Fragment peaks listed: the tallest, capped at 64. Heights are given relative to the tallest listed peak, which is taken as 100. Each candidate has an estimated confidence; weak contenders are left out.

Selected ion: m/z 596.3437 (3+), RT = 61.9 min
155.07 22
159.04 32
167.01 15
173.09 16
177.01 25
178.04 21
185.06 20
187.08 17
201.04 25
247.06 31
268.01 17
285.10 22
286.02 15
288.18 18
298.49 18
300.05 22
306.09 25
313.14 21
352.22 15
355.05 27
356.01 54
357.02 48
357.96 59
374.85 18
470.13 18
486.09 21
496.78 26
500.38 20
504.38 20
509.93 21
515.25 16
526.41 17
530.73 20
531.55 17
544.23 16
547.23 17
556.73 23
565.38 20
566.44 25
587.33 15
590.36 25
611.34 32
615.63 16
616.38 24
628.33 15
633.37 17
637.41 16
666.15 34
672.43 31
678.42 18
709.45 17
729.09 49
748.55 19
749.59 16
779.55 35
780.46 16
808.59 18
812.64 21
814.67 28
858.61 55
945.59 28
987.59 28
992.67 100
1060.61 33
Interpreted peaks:
| m/z | ion |
|---|---|
| 185.06 | y(1) |
| 611.34 | y(5) |
| 748.55 | y(6) |
| 374.85 | y(6)++ |
| 992.67 | y(8) |
| 496.78 | y(8)++ |
| 565.38 | y(9)++ |
| 672.43 | y(11)++ |
| 729.09 | y(12)++ |
| 779.55 | y(13)++ |
| 159.04 | b(2) |
| 167.01 | y(1)-H2O |
| 313.14 | b(4)-H2O |
| 590.36 | p-H2O+++ |
Ranked matches:
1. SAATLITHPFHVITLR[Label:13C(6)15N(4)]: firm, 99%
Modified residues: a heavy SILAC label on R16; Calculated monoisotopic mass: 1786.0129 Da; Matched intensity: 28%; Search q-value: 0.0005; Source protein: Mitochondrial carrier homolog 2 (MTCH2, Q9Y6C9); Organism: Homo sapiens

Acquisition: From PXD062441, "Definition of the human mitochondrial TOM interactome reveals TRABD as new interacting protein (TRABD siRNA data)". The sample material stems from Homo sapiens. The protease here was trypsin. The instrument in this experiment was Orbitrap Ascend; ions were fragmented by HCD. Fragment m/z values are accurate only to about 0.5.